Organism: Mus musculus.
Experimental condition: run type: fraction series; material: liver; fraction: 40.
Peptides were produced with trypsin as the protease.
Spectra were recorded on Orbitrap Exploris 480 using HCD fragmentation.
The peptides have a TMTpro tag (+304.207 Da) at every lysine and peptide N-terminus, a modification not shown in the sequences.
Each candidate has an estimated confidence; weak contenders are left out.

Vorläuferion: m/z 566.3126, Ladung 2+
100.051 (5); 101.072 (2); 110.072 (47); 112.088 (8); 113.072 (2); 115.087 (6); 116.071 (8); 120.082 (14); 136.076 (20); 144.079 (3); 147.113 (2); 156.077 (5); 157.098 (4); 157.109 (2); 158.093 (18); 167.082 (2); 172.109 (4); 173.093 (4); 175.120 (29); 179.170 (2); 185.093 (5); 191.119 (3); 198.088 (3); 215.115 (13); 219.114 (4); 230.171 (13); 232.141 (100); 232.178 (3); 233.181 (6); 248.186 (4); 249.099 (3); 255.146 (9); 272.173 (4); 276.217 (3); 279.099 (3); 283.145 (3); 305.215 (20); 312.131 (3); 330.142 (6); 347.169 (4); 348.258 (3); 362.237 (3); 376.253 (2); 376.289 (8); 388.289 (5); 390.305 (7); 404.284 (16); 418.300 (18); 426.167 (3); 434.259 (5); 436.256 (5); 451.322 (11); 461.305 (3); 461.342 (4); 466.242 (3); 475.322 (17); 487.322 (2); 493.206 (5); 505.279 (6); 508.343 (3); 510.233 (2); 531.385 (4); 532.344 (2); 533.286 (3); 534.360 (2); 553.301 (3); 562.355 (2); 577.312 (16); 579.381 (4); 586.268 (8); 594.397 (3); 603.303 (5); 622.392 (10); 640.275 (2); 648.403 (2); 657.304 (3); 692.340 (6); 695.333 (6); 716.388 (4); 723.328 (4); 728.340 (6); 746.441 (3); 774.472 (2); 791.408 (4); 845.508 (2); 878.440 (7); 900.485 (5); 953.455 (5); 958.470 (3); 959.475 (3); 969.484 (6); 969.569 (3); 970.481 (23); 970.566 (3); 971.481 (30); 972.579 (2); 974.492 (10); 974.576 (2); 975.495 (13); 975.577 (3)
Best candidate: VAFYDGR - near certain
PTMs: only the fixed ones | Chemical formula: C46[13C]7H79N11[15N]2O14 | Monoisotopic mass: 1130.6045 Da | Bond coverage: 6 of 6 | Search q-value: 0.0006 | Order not shown by the fragments: none
Fragment ions: imm(R-17) = 112.088, imm(F) = 120.082, imm(Y) = 136.076, y1-18 = 157.109, y1-17 = 158.093, y1 = 175.120, y2-17 = 215.115, y2 = 232.141, intact tag = 305.215, y3-17 = 330.142, y3 = 347.169, a1 = 376.289, b1 = 404.284, int FYD = 426.167, b2 = 475.322, y4-17 = 493.206, y4 = 510.233, a3 = 594.397, b3 = 622.392, y5-17 = 640.275, y5 = 657.304, y6 = 728.340, b5 = 900.485